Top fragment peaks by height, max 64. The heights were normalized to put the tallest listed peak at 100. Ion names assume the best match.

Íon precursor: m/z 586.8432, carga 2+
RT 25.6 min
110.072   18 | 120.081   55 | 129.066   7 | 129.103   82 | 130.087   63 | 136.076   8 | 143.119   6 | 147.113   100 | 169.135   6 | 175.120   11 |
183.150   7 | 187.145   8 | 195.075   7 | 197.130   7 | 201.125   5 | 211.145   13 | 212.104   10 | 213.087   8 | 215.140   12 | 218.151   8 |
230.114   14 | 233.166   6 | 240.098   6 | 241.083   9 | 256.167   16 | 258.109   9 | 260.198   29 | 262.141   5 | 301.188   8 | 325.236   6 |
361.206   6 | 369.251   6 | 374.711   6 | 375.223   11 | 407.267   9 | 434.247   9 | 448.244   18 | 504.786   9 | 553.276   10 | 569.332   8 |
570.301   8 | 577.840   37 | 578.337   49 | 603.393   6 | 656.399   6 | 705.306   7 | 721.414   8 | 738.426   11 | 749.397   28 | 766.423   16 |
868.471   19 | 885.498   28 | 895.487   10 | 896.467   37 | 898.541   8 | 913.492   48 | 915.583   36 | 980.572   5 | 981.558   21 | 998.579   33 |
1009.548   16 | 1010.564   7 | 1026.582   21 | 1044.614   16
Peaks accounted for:
m/z 147.11: y(1)
m/z 260.20: y(2)
m/z 407.27: y(3)
m/z 603.39: y(5)
m/z 915.58: y(8)
m/z 258.11: b(2)
m/z 570.30: b(5)
m/z 766.42: b(7)
m/z 913.49: b(8)
m/z 1026.58: b(9)
m/z 129.10: y(1)-H2O
m/z 130.09: y(1)-NH3
m/z 240.10: b(2)-H2O
m/z 241.08: b(2)-NH3
m/z 553.28: b(5)-NH3
m/z 749.40: b(7)-NH3
m/z 374.71: b(7)-H2O²⁺
m/z 895.49: b(8)-H2O
m/z 896.47: b(8)-NH3
m/z 448.24: b(8)-H2O²⁺
m/z 1009.55: b(9)-NH3
m/z 504.79: b(9)-H2O²⁺
m/z 230.11: a(2)
m/z 738.43: a(7)
m/z 885.50: a(8)
m/z 998.58: a(9)
m/z 577.84: p-H2O²⁺
m/z 578.34: p-NH3²⁺
m/z 169.14: internal-PV-CO
m/z 197.13: internal-PV
m/z 120.08: imm F
Suggested sequence: QEGVRPVFLK
Reliability: firm
Modifications: none
Calculated mass: 1171.6713 Da
Error: +0.4 ppm
Explained intensity: 73%
Bonds covered: 5 of 9
Precursor neutral mass: 1171.672 Da

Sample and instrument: enzyme=trypsin. Fragmentation used: HCD.